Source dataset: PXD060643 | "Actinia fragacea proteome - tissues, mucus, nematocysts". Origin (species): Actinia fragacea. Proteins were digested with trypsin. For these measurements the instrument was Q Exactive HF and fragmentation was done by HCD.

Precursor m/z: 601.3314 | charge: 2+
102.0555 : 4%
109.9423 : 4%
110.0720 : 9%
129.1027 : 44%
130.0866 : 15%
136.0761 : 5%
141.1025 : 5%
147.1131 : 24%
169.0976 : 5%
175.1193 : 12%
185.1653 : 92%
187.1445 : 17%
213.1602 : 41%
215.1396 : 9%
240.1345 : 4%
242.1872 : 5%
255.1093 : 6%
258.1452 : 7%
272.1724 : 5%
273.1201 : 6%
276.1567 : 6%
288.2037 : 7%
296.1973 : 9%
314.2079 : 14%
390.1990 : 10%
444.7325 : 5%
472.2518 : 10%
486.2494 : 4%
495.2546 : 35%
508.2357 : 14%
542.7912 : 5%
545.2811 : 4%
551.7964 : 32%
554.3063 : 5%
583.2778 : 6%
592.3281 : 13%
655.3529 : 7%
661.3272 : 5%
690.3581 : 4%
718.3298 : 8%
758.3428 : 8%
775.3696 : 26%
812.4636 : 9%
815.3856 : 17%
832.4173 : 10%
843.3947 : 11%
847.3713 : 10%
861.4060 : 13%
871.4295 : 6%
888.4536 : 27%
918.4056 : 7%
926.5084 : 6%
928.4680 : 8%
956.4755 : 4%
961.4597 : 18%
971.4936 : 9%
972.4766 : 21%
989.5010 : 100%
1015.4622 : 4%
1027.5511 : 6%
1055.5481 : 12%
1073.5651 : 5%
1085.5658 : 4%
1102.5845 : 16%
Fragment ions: {"y(1) +K": 147.1131, "y(2) +E": 276.1567, "y(3) +N": 390.1990, "y(5) +RD": 661.3272, "y(6) +N": 775.3696, "y(7) +I": 888.4536, "y(7)^2": 444.7325, "y(8) +T": 989.5010, "y(8)^2": 495.2546, "y(9) +L": 1102.5845, "y(9)^2": 551.7964, "b(2) +VL": 213.1602, "b(3) +T": 314.2079, "b(7)": 812.4636, "b(8) +N": 926.5084, "b(9) +E": 1055.5481, "y(1)-H2O": 129.1027, "y(1)-NH3": 130.0866, "y(2)-H2O": 258.1452, "y(6)-NH3": 758.3428, "y(7)-NH3": 871.4295, "y(8)-H2O": 971.4936, "y(8)-NH3": 972.4766, "y(8)-H2O^2": 486.2494, "y(9)-NH3": 1085.5658, "y(9)-H2O^2": 542.7912, "b(3)-H2O": 296.1973, "a(2)": 185.1653, "a(9)": 1027.5511, "precursor-H2O^2": 592.3281, "internal LT-CO": 187.1445, "internal LT": 215.1396, "immonium E": 102.0555}
Peptide matches:
1. VLTINRDNEK (secure, 99%)
Modifications: none; Monoisotopic mass: 1200.6463 Da; Precursor error: +1.7 ppm; Intensity explained: 73%; Backbone bonds with an ion: 8 of 9; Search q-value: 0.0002; Source protein: Alpha-actinin-1-like (LOC116297027, A0A6P8HXB0); Position in protein: 260-269
Probably co-isolated: NGTIC[+57.0215]THELR, 2+, precursor 600.79. Ions: y(1) 175.1193, b(3) 273.1201, y(2) 288.2037, y(4) 554.3063, y(5) 655.3529, y(6) 815.3856, y(7) 928.4680